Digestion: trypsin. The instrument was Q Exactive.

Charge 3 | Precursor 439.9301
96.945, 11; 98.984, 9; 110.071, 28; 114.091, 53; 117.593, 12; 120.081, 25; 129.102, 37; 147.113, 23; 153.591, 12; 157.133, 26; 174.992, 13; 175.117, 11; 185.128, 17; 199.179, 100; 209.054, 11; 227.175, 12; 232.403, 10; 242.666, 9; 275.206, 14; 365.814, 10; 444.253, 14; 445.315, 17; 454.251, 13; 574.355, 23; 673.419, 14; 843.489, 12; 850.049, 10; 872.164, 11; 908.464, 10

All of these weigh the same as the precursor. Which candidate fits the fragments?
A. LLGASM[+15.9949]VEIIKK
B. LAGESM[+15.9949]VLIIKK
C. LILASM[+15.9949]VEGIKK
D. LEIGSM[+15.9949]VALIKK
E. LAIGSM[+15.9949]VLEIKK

Choice C (LILASM[+15.9949]VEGIKK). Matches among the b and y ions: 3 for A, 3 for B, 7 for C, 2 for D and 3 for E.

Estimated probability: 99%
Ion assignments:
  147.113 y1
  275.206 y2
  445.315 y4
  574.355 y5
  673.419 y6
  454.251 y8++
  227.175 b2
  129.102 y1-H2O
  843.489 y8-CH4SO
  199.179 a2